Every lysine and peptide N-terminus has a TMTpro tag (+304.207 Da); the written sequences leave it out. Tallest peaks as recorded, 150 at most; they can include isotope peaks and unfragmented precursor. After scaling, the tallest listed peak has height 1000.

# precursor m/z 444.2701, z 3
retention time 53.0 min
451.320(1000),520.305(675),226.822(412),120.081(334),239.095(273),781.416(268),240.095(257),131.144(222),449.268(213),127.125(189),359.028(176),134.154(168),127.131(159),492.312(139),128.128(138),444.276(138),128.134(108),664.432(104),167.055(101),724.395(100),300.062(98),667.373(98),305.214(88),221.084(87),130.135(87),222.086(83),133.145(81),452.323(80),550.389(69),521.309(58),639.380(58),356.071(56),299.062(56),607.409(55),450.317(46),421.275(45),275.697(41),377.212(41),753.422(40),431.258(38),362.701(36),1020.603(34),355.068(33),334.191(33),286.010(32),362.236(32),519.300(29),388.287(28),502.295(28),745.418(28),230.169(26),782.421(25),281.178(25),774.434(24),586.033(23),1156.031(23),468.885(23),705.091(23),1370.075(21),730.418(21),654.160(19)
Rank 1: GSAFGGVK, confident
PTMs: only the fixed ones; Monoisotopic mass: 1329.7902 Da; Precursor mass error: -1.3 ppm; Backbone bonds with an ion: 7 of 7; Protein: S-(hydroxymethyl)glutathione dehydrogenase (adhC, Q6MPF7); Order not shown by the fragments: none
Fragment assignments: y_1+ at 451.32; y_2+ at 550.39; y_2++ at 275.70; y_3+ at 607.41; y_4+ at 664.43; b_1+ at 362.24; b_2+ at 449.27; b_3+ at 520.31; b_4+ at 667.37; b_5+ at 724.40; b_6+ at 781.42; b_2-H2O+ at 431.26; b_3-H2O+ at 502.30; a_2+ at 421.28; a_3+ at 492.31; a_4+ at 639.38; a_6+ at 753.42; imm. F at 120.08; intact tag at 305.21; reporter at 127.13; reporter at 127.13; reporter at 128.13; reporter at 128.13; reporter at 130.14; reporter at 131.14; reporter at 133.15; reporter at 134.15; y_1+ 13C at 452.32; b_3+ 13C at 521.31; b_6+ 13C at 782.42

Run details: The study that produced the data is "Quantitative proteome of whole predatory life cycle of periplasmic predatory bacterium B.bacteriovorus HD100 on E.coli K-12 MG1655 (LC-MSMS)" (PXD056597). The sample material stems from Bdellovibrio bacteriovorus HD100. Sample conditions: strain: HD100 and K-12 MG1655; material: cell pellet; genotype: wild type; medium: Ca/HEPES buffer. Cleaved with trypsin. Spectrometer: Orbitrap Fusion Lumos.